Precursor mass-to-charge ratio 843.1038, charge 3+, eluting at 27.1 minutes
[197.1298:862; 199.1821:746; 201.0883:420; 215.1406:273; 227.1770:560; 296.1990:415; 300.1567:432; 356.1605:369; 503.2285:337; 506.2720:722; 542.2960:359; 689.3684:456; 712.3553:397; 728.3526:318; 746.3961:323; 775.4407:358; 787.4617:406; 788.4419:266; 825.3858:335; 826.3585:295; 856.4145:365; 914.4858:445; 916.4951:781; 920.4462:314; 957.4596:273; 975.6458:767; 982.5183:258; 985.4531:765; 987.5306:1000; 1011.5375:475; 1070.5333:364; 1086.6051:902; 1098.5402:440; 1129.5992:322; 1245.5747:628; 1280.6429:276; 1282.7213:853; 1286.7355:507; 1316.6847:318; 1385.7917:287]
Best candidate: ILDDEAAQELM[+15.9949]PVVAGAVFTLTAH
Probability correct: 99%
Mods: oxidation on M11
Monoisotopic mass: 2526.2676 Da
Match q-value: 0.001
Protein: Nuclear pore complex protein Nup205 (NUP205, Q92621)
Protein positions: 1322-1345
Protein's organism: Homo sapiens
Precursor neutral mass: 2526.290 Da
Residues whose order the peaks leave open: D3-A7, P12-V13, G16-A17, T20-H24
Fragment ions:
- int PV, 197.13
- a2, 199.18
- int EA, 201.09
- int TL, 215.14
- b2, 227.18
- int PVV, 296.20
- y5, 542.30
- y6, 689.37
- b7, 728.35
- y7, 788.44
- b8, 856.41
- y9, 916.50
- a9, 957.46
- b9, 985.45
- y10, 987.53
- y11, 1086.61
- b10, 1098.54
- b11, 1245.57
- y13, 1282.72

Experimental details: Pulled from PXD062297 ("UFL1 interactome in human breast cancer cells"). Sample from Homo sapiens. The sample: strain: MDA-MB-231; material: cells; genotype: stable expression of Flag-UFL1; treatment: MG132; anti-Flag pull-down of Flag-UFL1; time: 6 h MG132; extract: anti-Flag immunoprecipitate, in-gel tryptic digest. Digestion protease: trypsin. Recorded with HCD fragmentation (instrument: Q Exactive).